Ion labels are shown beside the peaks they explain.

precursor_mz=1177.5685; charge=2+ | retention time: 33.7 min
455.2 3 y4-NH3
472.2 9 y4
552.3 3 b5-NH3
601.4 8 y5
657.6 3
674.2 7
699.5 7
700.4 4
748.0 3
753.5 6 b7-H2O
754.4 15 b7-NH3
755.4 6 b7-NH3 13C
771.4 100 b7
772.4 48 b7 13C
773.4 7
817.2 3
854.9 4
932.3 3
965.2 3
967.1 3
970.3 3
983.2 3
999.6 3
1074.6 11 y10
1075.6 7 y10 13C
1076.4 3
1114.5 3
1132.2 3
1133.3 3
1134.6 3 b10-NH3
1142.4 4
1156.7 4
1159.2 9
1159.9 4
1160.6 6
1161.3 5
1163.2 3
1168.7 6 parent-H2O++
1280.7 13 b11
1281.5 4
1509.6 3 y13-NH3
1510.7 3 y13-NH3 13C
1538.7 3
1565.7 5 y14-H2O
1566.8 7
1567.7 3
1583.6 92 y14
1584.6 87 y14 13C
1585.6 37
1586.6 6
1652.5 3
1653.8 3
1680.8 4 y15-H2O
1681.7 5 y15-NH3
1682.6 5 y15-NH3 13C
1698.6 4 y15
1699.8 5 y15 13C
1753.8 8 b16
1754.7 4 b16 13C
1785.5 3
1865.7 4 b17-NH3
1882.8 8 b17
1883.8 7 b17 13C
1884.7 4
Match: RLSLVSN[+0.9840]GC[+57.0215]YEGSLSEEPSIR
Estimated confidence: 0.90
Chemical formula: C98H160N28O37S
Calculated mass: 2353.1220 Da
Error: +0.2 ppm
Intensity explained: 73%
Backbone bonds with an ion: 5 of 20
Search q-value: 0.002
Source protein: NMDA receptor synaptonuclear signaling and neuronal migration factor (NSMF, Q6X4W1)
Organism: Homo sapiens
Precursor neutral mass: 2353.122 Da
Order taken from the database: R1-S6, G8-E11, G12-E16, P18-R21

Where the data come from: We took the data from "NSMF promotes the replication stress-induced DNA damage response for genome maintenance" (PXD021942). Sample origin: Homo sapiens. Recorded for this sample: strain: HEK293T; material: cell lysate; extract: FLAG-M2 immunoprecipitation, in-gel digest. Digested with trypsin. MS2 spectra: CID, acquired on Orbitrap Fusion Lumos. Fragment masses are of low resolution, good to about 0.5 m/z.